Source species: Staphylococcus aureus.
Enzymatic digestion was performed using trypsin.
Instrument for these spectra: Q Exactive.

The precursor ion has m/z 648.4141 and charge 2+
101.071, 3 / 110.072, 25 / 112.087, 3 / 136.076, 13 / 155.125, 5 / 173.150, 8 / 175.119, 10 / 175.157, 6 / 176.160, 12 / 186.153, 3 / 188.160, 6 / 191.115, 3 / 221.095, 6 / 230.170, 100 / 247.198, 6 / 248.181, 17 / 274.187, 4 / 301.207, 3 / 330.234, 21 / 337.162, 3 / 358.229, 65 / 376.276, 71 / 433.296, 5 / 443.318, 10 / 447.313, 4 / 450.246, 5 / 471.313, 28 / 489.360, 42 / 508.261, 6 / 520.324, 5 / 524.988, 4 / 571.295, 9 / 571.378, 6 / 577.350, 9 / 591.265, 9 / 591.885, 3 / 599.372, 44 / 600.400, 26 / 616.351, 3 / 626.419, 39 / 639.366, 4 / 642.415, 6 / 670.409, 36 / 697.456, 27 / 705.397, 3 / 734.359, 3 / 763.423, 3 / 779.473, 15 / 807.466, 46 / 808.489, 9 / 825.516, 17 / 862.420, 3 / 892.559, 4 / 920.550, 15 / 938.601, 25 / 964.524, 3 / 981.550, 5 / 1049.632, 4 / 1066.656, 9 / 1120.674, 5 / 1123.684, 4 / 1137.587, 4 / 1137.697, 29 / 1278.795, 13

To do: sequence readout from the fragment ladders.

The precursor m/z of 648.4141 at charge 2+ translates to a neutral mass of 1294.814 Da.

From the C-terminus, the y series, with water plus one proton (19.018) as its origin:
y1 376.276: +357.258 = K(+229.16)
y2 489.360: +113.084 = L/I
y3 626.419: +137.059 = H
y4 697.456: +71.037 = A
y5 825.516: +128.060 = Q
y6 938.601: +113.085 = L/I
Difference between MH+ and the last y ion: 357.22 = Q with the terminal +229.16

From the N-terminus, the b series, with one proton (1.007) as its origin:
b1 358.229: +357.222 = Q with the terminal +229.16
b2 471.313: +113.084 = L/I
b3 599.372: +128.059 = Q
b4 670.409: +71.037 = A
b5 807.466: +137.057 = H
b6 920.550: +113.084 = L/I
From: last b ion; to: whole peptide (MH+ - H2O); difference: 357.26 = K(+229.16)

With a calculated mass of 1294.813 Da, [+229.1629]-QIQAHIK[+229.1629] is the matched peptide. The ladders do not distinguish L from I.

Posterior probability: 99%
Peak identities: imm(Q) at 101.07, imm(H) at 110.07, cleaved tag at 230.17, a(1) at 330.23, int QAH at 337.16, b(1) at 358.23, y(1) at 376.28, a(2) at 443.32, int IQAH at 450.25, b(2) at 471.31, y(2) at 489.36, a(3) at 571.38, b(3) at 599.37, y(3) at 626.42, a(4) at 642.42, b(4) at 670.41, y(4) at 697.46, a(5) at 779.47, b(5) at 807.47, y(5)-NH3 at 808.49, y(5) at 825.52, a(6) at 892.56, b(6) at 920.55, y(6) at 938.60